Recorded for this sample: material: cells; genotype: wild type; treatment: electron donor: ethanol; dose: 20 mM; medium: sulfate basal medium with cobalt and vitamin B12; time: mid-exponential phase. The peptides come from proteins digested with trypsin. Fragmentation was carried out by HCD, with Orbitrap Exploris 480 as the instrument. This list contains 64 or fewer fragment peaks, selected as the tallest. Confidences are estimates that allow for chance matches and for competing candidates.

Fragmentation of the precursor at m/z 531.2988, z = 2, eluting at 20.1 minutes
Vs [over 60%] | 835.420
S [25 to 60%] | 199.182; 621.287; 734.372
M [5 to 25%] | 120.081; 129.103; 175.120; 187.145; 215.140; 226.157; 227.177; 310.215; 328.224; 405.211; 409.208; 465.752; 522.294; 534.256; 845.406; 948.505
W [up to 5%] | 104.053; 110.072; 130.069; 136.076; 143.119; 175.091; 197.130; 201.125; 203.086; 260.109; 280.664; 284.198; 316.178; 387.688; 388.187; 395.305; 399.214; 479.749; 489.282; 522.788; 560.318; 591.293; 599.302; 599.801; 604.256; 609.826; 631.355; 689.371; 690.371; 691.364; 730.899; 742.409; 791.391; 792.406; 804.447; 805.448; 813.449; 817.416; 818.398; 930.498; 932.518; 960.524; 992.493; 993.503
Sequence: LLTLSETER
Estimated confidence: confident, 99%
Monoisotopic mass: 1060.5764 Da
Share of listed intensity explained: 75%
Source protein: Threonine ammonia-lyase (C3Y92_17470, A0A4P6HPA5)
Location: 59-67
Neutral mass: 1060.583 Da
Explained peaks: 175.120 -> y1, 405.211 -> y3, 534.256 -> y4, 621.287 -> y5, 734.372 -> y6, 835.420 -> y7, 948.505 -> y8, 227.177 -> b2, 328.224 -> b3, 388.187 -> y3-17, 604.256 -> y5-17, 817.416 -> y7-18, 818.398 -> y7-17, 409.208 -> y7-18^2, 930.498 -> y8-18, 465.752 -> y8-18^2, 310.215 -> b3-18, 199.182 -> a2, 522.294 -> precursor-18^2, 522.788 -> precursor-17^2, 187.145 -> internal LT-28, 197.130 -> internal LT-18, 201.125 -> internal LS, 215.140 -> internal LT